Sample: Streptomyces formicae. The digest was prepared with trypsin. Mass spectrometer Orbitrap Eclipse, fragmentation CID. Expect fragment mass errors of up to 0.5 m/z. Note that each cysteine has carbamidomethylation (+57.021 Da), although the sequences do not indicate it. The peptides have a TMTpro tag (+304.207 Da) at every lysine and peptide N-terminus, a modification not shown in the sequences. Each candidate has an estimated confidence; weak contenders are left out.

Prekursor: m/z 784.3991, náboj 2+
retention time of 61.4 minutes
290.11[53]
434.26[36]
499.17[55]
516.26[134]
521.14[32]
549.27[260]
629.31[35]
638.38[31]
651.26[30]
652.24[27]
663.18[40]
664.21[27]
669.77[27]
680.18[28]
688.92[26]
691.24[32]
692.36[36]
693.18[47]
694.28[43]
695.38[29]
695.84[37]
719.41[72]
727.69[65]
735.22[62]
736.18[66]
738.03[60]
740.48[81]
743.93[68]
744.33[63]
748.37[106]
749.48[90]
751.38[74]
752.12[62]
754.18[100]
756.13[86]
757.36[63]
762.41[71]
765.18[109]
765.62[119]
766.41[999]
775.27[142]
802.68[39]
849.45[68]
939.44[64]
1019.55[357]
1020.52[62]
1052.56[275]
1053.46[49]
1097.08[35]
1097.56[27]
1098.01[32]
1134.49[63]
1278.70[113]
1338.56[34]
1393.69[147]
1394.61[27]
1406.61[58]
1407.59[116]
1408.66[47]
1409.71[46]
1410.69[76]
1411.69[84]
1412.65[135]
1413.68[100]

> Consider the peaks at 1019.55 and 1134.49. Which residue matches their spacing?
The difference is 114.94, which corresponds to aspartate (D), residue mass 115.03.

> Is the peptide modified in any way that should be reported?
No reportable modification.

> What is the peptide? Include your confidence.
EDGIGYIPEDR
Estimated probability: 99%

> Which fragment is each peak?
y2 at 290.11, b1 at 434.26, y4-NH3 at 499.17, y4 at 516.26, b2 at 549.27, y5 at 629.31, b4 at 719.41, a5 at 748.37, prec-H2O++ at 775.27, y7 at 849.45, b6 at 939.44, y9 at 1019.55, y9 13C at 1020.52, b7 at 1052.56, b7 13C at 1053.46, y10 at 1134.49, b9 at 1278.70, b10 at 1393.69, b10 13C at 1394.61

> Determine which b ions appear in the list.
b1, b2, b4, b6, b7, b9 and b10.